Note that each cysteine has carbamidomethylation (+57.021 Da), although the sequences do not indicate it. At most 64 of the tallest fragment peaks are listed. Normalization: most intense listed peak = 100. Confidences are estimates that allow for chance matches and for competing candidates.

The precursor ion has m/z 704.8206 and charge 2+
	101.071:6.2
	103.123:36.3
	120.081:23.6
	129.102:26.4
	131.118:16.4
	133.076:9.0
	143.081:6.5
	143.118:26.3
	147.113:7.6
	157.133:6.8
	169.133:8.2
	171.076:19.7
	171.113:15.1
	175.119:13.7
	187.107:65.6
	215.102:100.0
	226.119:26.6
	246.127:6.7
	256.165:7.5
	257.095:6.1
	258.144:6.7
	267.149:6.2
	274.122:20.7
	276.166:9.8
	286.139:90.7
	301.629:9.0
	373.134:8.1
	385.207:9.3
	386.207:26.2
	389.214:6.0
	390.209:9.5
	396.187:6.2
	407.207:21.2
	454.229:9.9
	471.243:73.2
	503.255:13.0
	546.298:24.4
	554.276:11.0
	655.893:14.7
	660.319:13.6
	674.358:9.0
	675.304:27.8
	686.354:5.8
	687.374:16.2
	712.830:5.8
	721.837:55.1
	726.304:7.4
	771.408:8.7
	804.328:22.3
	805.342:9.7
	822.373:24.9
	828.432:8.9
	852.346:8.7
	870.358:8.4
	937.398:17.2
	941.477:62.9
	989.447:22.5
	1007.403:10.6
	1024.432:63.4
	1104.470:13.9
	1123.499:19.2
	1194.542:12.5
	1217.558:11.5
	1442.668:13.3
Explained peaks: 147.113 -> y1 | 389.214 -> y3 | 503.255 -> y4 | 675.304 -> y6 | 822.373 -> y7 | 937.398 -> y8 | 1024.432 -> y9 | 1123.499 -> y10 | 1194.542 -> y11 | 215.102 -> b2 | 286.139 -> b3 | 385.207 -> b4 | 129.102 -> y1-H2O | 805.342 -> y7-NH3 | 1007.403 -> y9-NH3 | 454.229 -> b5-H2O | 187.107 -> a2 | 258.144 -> a3 | 143.118 -> int. VA-CO | 171.113 -> int. VA | 101.071 -> immonium Q | 120.081 -> immonium F
Proposed peptides:
  DVAVSDFGDNNQK 99%
Mods: none
Explained intensity: 46%
Neutral mass: 1407.627 Da
Order not fixed by the main ion series: D1-V2, G8-D9, N11-Q12

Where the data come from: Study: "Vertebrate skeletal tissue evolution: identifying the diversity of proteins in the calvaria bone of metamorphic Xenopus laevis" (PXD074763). The sample analysed here came from Xenopus laevis. Recorded for this sample: material: calvaria bone (frontoparietal); time: stage NF60 (metamorphic tadpole). The proteins were cleaved with trypsin. Fragmentation by HCD; spectra measured on Q Exactive HF-X.